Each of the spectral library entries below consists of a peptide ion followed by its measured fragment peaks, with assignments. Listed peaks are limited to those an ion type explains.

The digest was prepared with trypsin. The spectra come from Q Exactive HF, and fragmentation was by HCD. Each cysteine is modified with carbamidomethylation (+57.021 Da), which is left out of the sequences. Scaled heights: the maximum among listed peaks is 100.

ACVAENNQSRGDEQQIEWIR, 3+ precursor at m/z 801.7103
1) 171.113 , 1.9 (VA internal)
2) 175.118 , 4.6 (y1)
3) 201.086 , 2.1 (AE internal)
4) 204.080 , 7.4 (a2)
5) 232.074 , 37.1 (b2)
6) 232.111 , 5.7 (CV-CO internal)
7) 260.104 , 2.7 (CV internal)
8) 331.144 , 14.0 (b3)
9) 402.179 , 2.3 (b4)
10) 474.280 , 6.6 (y3)
11) 603.320 , 5.9 (y4)
12) 715.357 , 2.2 (y11²⁺)
13) 716.405 , 6.0 (y5)
14) 758.877 , 5.5 (y12²⁺)
15) 822.904 , 3.3 (y13²⁺)
16) 844.460 , 4.7 (y6)
17) 879.925 , 11.4 (y14²⁺)
18) 928.433 , 4.4 (y15-NH3²⁺)
19) 936.948 , 30.6 (y15²⁺)
20) 972.528 , 2.9 (y7)
21) 992.456 , 3.6 (y16-H2O²⁺)
22) 992.959 , 5.3 (y16-NH3²⁺)
23) 1001.470 , 35.0 (y16²⁺)
24) 1028.479 , 10.5 (y17-NH3²⁺)
25) 1036.987 , 100.0 (y17²⁺)
26) 1077.512 , 2.3 (y18-H2O²⁺)
27) 1078.013 , 10.0 (y18-NH3²⁺)
28) 1086.521 , 77.3 (y18²⁺)
29) 1101.565 , 4.8 (y8)
30) 1273.610 , 3.5 (y10)
Estimated confidence: 0.99

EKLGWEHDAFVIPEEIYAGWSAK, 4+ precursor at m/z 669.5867
1) 199.107 , 19.5 (PE-CO internal)
2) 207.112 , 5.3 (YA-CO internal)
3) 216.113 , 2.4 (GW-CO internal)
4) 218.149 , 7.1 (y2)
5) 219.150 , 2.5 (y2 13C)
6) 227.102 , 42.9 (PE internal)
7) 235.108 , 4.2 (YA internal)
8) 240.134 , 5.7 (b2-H2O)
9) 244.107 , 2.8 (GW internal)
10) 258.144 , 3.0 (b2)
11) 259.093 , 3.8 (EE internal)
12) 305.181 , 18.7 (y3)
13) 331.139 , 2.1 (GWS internal)
14) 338.136 , 3.2 (PEE-H2O internal)
15) 356.144 , 72.5 (PEE internal)
16) 371.230 , 2.6 (b3)
17) 391.695 , 5.1 (y7²⁺)
18) 402.176 , 2.3 (AGWS internal)
19) 469.229 , 14.4 (IPEE internal)
20) 491.260 , 7.8 (y4)
21) 524.746 , 3.8 (b9-H2O²⁺)
22) 533.749 , 6.2 (b9²⁺)
23) 548.282 , 52.3 (y5)
24) 598.279 , 12.1 (b10-H2O²⁺)
25) 607.285 , 21.5 (b10²⁺)
26) 616.802 , 7.2 (y11-H2O²⁺)
27) 619.319 , 72.0 (y6)
28) 625.805 , 17.8 (y11²⁺)
29) 647.813 , 12.8 (b11-H2O²⁺)
30) 656.818 , 51.2 (b11²⁺)
31) 703.332 , 2.1 (PEEIYA internal)
32) 704.358 , 7.0 (b12-H2O²⁺)
33) 713.361 , 37.7 (b12²⁺)
34) 761.883 , 2.7 (b13²⁺)
35) 782.382 , 100.0 (y7)
36) 826.402 , 9.8 (b14²⁺)
37) 890.929 , 20.9 (b15²⁺)
38) 895.464 , 25.1 (y8)
39) 947.468 , 4.6 (b16²⁺)
40) 995.458 , 3.6 (b8)
41) 1006.500 , 3.7 (y9-H2O)
42) 1024.508 , 22.8 (y9)
43) 1048.487 , 4.8 (b9-H2O)
44) 1049.475 , 2.2 (b9-NH3)
45) 1066.498 , 4.1 (b9)
46) 1135.539 , 2.9 (y10-H2O)
47) 1153.551 , 9.4 (y10)
48) 1196.545 , 2.7 (b10-NH3)
49) 1213.563 , 12.0 (b10)
50) 1250.603 , 12.3 (y11)
51) 1294.619 , 8.7 (b11-H2O)
52) 1312.631 , 28.7 (b11)
53) 1397.721 , 3.1 (a12)
54) 1407.703 , 13.9 (b12-H2O)
55) 1425.717 , 56.5 (b12)
Estimated confidence: 0.99

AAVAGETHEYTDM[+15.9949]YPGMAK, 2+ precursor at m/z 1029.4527
1) 147.113 , 8.7 (y1)
2) 218.150 , 9.0 (y2)
3) 242.151 , 11.2 (b3)
4) 286.123 , 13.4 (PGM internal)
5) 357.160 , 9.5 (PGMA internal)
6) 503.263 , 69.6 (y5)
7) 666.328 , 11.2 (y6)
8) 737.351 , 12.6 (b8)
9) 780.333 , 9.1 (y13²⁺)
10) 813.354 , 13.0 (y7)
11) 866.404 , 20.6 (b9)
12) 873.365 , 9.7 (y15²⁺)
13) 997.451 , 66.0 (precursor-CH4SO²⁺)
14) 997.949 , 100.0 (precursor-CH4SO²⁺ 13C)
15) 1020.436 , 19.5 (precursor-H2O²⁺)
16) 1020.943 , 27.8 (precursor-NH3²⁺)
17) 1245.527 , 20.1 (b12)
18) 1321.528 , 11.0 (y11)
19) 1392.571 , 15.6 (b13)
20) 1458.590 , 19.1 (y12)
21) 1555.624 , 23.6 (b14)
22) 1556.638 , 25.0 (b14 13C)
Estimated confidence: 0.99

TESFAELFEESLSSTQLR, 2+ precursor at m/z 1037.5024
1) 175.119 , 12.4 (y1)
2) 201.087 , 6.1 (AE internal)
3) 201.122 , 4.9 (SL internal)
4) 203.103 , 8.4 (a2)
5) 231.098 , 17.2 (b2)
6) 235.106 , 5.7 (SF internal)
7) 300.119 , 12.5 (b3-H2O)
8) 306.146 , 6.7 (SFA internal)
9) 314.169 , 5.1 (AEL internal)
10) 318.128 , 9.4 (b3)
11) 435.187 , 9.0 (ESFA internal)
12) 447.183 , 9.0 (b4-H2O)
13) 465.198 , 4.7 (b4)
14) 517.311 , 7.1 (y4)
15) 518.224 , 8.4 (b5-H2O)
16) 604.338 , 14.2 (y5)
17) 647.266 , 16.0 (b6-H2O)
18) 665.279 , 7.7 (b6)
19) 691.375 , 46.7 (y6)
20) 750.371 , 5.4 (a7)
21) 760.351 , 11.7 (b7-H2O)
22) 778.367 , 12.6 (b7)
23) 804.456 , 16.8 (y7)
24) 891.487 , 41.3 (y8)
25) 1020.530 , 42.6 (y9)
26) 1131.559 , 6.6 (y10-H2O)
27) 1149.575 , 60.6 (y10)
28) 1278.626 , 12.5 (y11-H2O)
29) 1279.605 , 6.1 (y11-NH3)
30) 1296.642 , 100.0 (y11)
31) 1409.721 , 44.9 (y12)
32) 1520.732 , 8.3 (y13-H2O)
33) 1538.766 , 32.4 (y13)
34) 1609.790 , 19.2 (y14)
35) 1756.897 , 6.2 (y15)
36) 1843.888 , 6.5 (y16)
Estimated confidence: 0.99